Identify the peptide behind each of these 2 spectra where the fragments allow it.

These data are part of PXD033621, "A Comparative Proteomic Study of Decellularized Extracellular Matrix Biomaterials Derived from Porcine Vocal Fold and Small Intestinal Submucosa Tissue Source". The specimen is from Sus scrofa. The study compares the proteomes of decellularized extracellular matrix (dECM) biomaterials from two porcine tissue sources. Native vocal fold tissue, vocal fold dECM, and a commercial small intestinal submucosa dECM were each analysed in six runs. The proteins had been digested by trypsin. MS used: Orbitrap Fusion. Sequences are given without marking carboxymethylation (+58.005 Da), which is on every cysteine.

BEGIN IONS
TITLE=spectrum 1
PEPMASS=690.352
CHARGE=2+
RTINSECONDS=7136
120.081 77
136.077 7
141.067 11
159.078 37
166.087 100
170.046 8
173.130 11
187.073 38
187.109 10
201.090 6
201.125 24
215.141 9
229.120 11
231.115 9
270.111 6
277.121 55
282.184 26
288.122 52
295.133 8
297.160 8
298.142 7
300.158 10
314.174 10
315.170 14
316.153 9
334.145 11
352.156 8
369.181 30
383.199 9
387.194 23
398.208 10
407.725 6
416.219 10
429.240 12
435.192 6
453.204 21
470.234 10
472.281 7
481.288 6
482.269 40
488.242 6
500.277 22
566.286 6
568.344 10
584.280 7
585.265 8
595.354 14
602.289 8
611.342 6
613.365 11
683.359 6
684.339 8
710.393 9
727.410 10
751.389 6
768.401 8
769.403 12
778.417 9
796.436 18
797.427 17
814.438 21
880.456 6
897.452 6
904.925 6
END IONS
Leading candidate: LSVEALNSLTGEF
Probability correct: 99%
Chemical formula: C61H98N14O22
Calculated mass: 1378.6980 Da
Share of listed intensity explained: 80%
Bond coverage: 10 of 12
Annotation: 120.081 is F immonium | 141.067 is internal TG-18 | 159.078 is internal TG | 166.087 is y1 | 173.130 is a2 | 187.073 is internal GE | 187.109 is internal SV | 201.090 is internal EA | 201.125 is b2 | 215.141 is internal LT | 229.120 is internal VE | 270.111 is internal TGE-18 | 277.121 is y2-18 | 282.184 is b3-18 | 288.122 is internal TGE | 295.133 is y2 | 297.160 is internal LNS-18 | 298.142 is internal SVE-18 | 300.158 is internal VEA | 314.174 is internal EAL | 315.170 is internal LNS | 316.153 is internal SVE | 334.145 is y3-18 | 352.156 is y3 | 387.194 is internal SVEA | 416.219 is internal NSLT | 429.240 is b4 | 435.192 is y4-18 | 453.204 is y4 | 472.281 is a5 | 482.269 is b5-18 | 500.277 is b5 | 566.286 is y5 | 595.354 is b6-18 | 613.365 is b6 | 710.393 is b7-17 | 727.410 is b7 | 796.436 is b8-18 | 797.427 is b8-17 | 814.438 is b8 | 880.456 is y8

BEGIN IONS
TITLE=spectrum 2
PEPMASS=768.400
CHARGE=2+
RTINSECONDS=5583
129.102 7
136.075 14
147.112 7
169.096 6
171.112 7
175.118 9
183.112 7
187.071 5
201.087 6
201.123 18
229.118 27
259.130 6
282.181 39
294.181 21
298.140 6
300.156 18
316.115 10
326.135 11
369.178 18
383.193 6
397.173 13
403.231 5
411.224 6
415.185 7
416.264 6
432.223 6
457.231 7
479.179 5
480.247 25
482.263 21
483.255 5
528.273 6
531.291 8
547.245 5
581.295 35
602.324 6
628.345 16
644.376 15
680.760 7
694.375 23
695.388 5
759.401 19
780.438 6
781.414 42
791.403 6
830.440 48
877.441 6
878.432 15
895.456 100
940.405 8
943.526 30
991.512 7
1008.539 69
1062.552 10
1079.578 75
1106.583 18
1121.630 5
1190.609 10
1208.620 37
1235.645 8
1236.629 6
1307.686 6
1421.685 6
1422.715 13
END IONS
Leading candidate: LS(+27.99)VEALNSLTGEFK
Probability correct: 75%
Not ruled out: (+27.99)-LSVEALNSLTGEFK (prob. 10%)
The site of the modification is ambiguous.
Annotation (top candidate): 129.102 is y1-18 | 147.112 is y1 | 187.071 is internal GE | 201.087 is internal EA | 201.123 is a2 | 229.118 is b2 | 294.181 is y2 | 300.156 is internal VEA | 415.185 is internal S(+27.99)VEA | 457.231 is b4 | 480.247 is y4 | 528.273 is b5 | 531.291 is y10-18^2+ | 581.295 is y5 | 694.375 is y6 | 759.401 is precursor-18^2+ | 781.414 is y7 | 877.441 is y8-18 | 878.432 is y8-17 | 895.456 is y8 | 991.512 is y9-17 | 1008.539 is y9 | 1062.552 is y10-17 | 1079.578 is y10 | 1190.609 is y11-18 | 1208.620 is y11 | 1307.686 is y12 | 1422.715 is y13